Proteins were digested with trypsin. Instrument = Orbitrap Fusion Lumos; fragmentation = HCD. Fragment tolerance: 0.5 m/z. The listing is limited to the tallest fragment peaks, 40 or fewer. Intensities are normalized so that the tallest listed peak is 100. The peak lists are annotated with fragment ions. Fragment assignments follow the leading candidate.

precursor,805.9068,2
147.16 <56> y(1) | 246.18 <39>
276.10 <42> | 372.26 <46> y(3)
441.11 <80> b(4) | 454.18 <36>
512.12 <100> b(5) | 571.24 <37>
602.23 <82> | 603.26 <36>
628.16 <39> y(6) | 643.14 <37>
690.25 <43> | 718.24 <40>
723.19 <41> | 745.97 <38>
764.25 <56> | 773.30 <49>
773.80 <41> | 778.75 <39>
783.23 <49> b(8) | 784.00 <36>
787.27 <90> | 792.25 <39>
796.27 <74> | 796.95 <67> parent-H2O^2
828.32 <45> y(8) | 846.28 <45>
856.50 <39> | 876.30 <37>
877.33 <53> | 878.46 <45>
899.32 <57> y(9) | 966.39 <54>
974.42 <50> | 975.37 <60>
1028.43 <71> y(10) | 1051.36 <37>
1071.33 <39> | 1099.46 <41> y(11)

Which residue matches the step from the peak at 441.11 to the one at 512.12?
The spacing comes out at 71.01. That corresponds to alanine (A), residue mass 71.04.

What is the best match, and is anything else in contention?
(pyro)-QESLAAEASIAANPQK
Confidence: 95%

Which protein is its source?
Cytochrome P450 11B2, mitochondrial (Cyp11b2, P15539), residues 342 to 357; it is shared, with other genes numbering 1.

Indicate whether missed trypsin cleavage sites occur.
None present.